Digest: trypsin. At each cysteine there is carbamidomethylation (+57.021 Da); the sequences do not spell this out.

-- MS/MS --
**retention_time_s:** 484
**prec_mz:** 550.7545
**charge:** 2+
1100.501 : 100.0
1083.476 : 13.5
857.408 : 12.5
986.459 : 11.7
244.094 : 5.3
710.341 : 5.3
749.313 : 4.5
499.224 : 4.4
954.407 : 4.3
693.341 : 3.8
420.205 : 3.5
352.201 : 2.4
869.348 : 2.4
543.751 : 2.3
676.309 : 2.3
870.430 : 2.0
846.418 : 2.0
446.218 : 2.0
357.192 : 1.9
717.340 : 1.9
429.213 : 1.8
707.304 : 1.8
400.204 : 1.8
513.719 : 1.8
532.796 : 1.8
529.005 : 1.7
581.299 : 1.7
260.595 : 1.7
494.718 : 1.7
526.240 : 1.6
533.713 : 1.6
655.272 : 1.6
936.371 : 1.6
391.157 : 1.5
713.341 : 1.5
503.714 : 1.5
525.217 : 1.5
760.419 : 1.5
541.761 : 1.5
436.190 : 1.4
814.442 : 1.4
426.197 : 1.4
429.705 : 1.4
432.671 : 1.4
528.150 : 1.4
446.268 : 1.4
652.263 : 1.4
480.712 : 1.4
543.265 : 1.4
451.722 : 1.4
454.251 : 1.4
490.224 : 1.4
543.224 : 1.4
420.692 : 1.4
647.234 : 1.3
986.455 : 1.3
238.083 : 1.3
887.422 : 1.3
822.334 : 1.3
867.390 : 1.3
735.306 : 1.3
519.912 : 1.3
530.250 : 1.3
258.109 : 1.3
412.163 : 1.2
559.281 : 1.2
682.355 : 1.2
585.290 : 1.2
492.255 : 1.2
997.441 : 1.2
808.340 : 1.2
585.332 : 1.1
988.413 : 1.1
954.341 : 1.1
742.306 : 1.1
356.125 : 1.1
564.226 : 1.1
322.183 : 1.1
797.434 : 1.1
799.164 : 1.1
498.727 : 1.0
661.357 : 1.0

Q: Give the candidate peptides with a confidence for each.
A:
1) NEFERYDK | secure, 99%

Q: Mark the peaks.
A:
1100.501  parent
857.408  y(6)
986.459  y(7)
244.094  b(2)
710.341  y(5)
954.407  b(7)
420.205  y(6)-H2O++
676.309  b(5)
429.213  y(6)++
581.299  y(4)
936.371  b(7)-H2O
391.157  b(3)
420.692  y(6)-NH3++
822.334  b(6)-NH3

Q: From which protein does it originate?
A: Phosphomannomutase (SEC53, P07283), residues 149 to 156.

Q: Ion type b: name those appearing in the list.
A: b2, b3, b5 and b7.

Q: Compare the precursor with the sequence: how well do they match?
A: The expected m/z is 550.7540, making the error +0.9 ppm.

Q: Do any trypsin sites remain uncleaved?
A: 1 missed: after R5.